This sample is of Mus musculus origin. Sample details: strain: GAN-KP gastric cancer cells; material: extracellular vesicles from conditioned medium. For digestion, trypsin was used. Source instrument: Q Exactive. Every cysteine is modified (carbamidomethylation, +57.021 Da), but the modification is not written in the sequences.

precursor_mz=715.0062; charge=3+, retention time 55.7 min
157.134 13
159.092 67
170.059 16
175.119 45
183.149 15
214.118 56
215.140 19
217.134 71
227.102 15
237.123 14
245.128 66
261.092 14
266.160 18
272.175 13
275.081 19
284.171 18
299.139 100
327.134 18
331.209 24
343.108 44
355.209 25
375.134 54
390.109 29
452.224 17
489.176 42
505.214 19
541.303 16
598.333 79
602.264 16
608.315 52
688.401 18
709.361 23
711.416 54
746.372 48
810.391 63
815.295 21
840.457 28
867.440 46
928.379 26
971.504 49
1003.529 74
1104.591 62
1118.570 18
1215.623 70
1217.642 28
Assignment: YYNCDVLPFMEIGSVAHK
Est. probability: 0.99
Modifications: only the fixed ones
Elemental formula: C97H143N23O28S2
Monoisotopic mass: 2141.9914 Da
Precursor mass error: +2.5 ppm
Share of listed intensity explained: 45%
Bonds covered: 11 of 17
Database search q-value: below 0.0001
Measured neutral mass: 2141.997 Da
Explained peaks: 284.171 [y2], 355.209 [y3], 541.303 [y5], 598.333 [y6], 711.416 [y7], 840.457 [y8], 971.504 [y9], 1118.570 [y10], 1215.623 [y11], 608.315 [y11++], 327.134 [b2], 815.295 [b6], 928.379 [b7], 266.160 [y2-H2O], 299.139 [a2], 375.134 [CDV internal], 390.109 [NCD internal], 489.176 [NCDV internal], 505.214 [PFME internal]